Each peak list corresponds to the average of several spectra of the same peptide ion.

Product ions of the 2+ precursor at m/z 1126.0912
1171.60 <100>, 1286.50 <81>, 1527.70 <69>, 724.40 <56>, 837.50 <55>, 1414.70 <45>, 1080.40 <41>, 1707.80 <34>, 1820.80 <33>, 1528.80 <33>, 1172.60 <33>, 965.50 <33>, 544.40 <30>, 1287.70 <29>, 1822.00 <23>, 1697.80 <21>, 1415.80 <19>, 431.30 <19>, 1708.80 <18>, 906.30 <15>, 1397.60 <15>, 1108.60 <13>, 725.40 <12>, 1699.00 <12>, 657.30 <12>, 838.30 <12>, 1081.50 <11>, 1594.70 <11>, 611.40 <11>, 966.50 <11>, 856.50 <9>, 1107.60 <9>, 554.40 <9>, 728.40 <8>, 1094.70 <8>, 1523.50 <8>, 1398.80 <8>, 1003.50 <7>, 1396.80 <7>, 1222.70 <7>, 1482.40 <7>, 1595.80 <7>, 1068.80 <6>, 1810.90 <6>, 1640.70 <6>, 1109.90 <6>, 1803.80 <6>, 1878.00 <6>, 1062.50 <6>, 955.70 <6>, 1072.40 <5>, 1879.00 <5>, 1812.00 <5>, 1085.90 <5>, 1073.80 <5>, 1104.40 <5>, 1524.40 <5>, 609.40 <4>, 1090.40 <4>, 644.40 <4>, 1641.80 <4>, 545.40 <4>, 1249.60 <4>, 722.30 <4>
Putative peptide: DPEVLGILQDPAM[Oxidation]QAILGQAR
Match probability: 0.99
Monoisotopic mass: 2250.1678 Da
Share of listed intensity explained: 90%
Cleavages seen: 16 of 20
Source protein: Heat shock protein sti1 homolog (sti1, Q9USI5)
Residues: 540-560
Taxon: Schizosaccharomyces pombe
Residues the ladder does not order: P2-E3, P11-A12, Q19-R21
Peak assignments:
1171.60 <100> y11, 1286.50 <81> y12, 1527.70 <69> y14, 724.40 <56> b7, 837.50 <55> b8, 1414.70 <45> y13, 1080.40 <41> b10, 1707.80 <34> b16, 1820.80 <33> b17, 1528.80 <33> y14 isotope, 1172.60 <33> y11 isotope, 965.50 <33> b9, 544.40 <30> y5, 1287.70 <29> y12 isotope, 1822.00 <23> b17 isotope, 1697.80 <21> y16, 1415.80 <19> y13 isotope, 431.30 <19> y4, 1708.80 <18> b16 isotope, 906.30 <15> y17^2+, 1397.60 <15> y13-NH3, 1108.60 <13> unassigned, 725.40 <12> b7 isotope, 1699.00 <12> y16 isotope, 657.30 <12> y6, 838.30 <12> unassigned, 1081.50 <11> b10 isotope, 1594.70 <11> b15, 611.40 <11> b6, 966.50 <11> b9 isotope, 856.50 <9> y8, 1107.60 <9> unassigned, 554.40 <9> b5, 728.40 <8> y7, 1094.70 <8> unassigned, 1523.50 <8> b14, 1398.80 <8> unassigned, 1003.50 <7> y9, 1396.80 <7> y13-H2O, 1222.70 <7> unassigned, 1482.40 <7> unassigned, 1595.80 <7> b15 isotope, 1068.80 <6> y20^2+, 1810.90 <6> y17, 1640.70 <6> y15, 1109.90 <6> unassigned, 1803.80 <6> b17-NH3, 1878.00 <6> b18, 1062.50 <6> b10-H2O, 955.70 <6> y18^2+, 1072.40 <5> unassigned, 1879.00 <5> b18 isotope, 1812.00 <5> y17 isotope, 1085.90 <5> unassigned, 1073.80 <5> unassigned, 1104.40 <5> unassigned, 1524.40 <5> b14 isotope, 609.40 <4> unassigned, 1090.40 <4> unassigned, 644.40 <4> unassigned, 1641.80 <4> y15 isotope, 545.40 <4> y5 isotope, 1249.60 <4> unassigned, 722.30 <4> unassigned

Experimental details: The biological material was derived from Schizosaccharomyces pombe. Fragment ions were generated by CID. Fragment masses are of low resolution, good to about 0.5 m/z.